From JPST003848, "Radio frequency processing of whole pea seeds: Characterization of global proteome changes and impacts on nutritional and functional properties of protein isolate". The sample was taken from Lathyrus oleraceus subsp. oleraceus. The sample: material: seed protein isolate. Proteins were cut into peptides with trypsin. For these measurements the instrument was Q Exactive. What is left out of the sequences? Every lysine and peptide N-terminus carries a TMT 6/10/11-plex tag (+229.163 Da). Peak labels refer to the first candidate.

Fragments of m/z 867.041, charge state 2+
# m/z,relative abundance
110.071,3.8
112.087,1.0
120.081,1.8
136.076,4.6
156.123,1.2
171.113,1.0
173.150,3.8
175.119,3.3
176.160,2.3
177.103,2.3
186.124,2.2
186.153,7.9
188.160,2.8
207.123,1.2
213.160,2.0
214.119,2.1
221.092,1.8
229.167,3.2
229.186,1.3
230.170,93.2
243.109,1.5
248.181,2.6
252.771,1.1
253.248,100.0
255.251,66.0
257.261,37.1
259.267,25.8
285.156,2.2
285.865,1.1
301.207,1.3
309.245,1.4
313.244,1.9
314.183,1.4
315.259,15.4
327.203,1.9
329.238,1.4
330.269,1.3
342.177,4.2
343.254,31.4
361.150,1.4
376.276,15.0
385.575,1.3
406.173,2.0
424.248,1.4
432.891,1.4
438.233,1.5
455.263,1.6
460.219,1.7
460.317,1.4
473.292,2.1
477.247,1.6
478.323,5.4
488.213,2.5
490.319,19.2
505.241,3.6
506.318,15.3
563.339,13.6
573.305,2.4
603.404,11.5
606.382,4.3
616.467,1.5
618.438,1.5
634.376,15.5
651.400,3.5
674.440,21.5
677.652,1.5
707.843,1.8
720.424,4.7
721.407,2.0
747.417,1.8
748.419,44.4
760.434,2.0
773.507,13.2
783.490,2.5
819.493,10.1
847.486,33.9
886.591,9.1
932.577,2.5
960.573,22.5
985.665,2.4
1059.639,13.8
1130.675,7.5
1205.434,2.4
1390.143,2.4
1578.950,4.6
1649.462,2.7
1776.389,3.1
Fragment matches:
376.276 → y1 +K
490.319 → y2 +N
603.404 → y3 +I
674.440 → y4 +A
773.507 → y5 +V
886.591 → y6 +I
985.665 → y7 +V
343.254 → b1 +L
506.318 → b2 +Y
563.339 → b3 +G
634.376 → b4 +A
748.419 → b5 +N
847.486 → b6 +V
960.573 → b7 +I
1059.639 → b8 +V
1130.675 → b9 +A
473.292 → y2-NH3
315.259 → a1
478.323 → a2
606.382 → a4
720.424 → a5
819.493 → a6
932.577 → a7
171.113 → int. VA
186.124 → int. NV-CO
213.160 → int. VI
214.119 → int. NV
221.092 → int. YG
243.109 → int. GAN
285.156 → int. ANV
327.203 → int. NVI
342.177 → int. GANV
406.173 → int. YGAN
136.076 → immonium Y
230.170 → tag ion
Candidate: LYGANVIVAINK
Confidence: 99%
Modified residues: only the fixed ones; Chemical formula: C75[13C]8H139N17[15N]2O20; Cleavages seen: 11 of 11; Taxon: Pisum sativum; Measured neutral mass: 1732.067 Da; Order taken from the database: none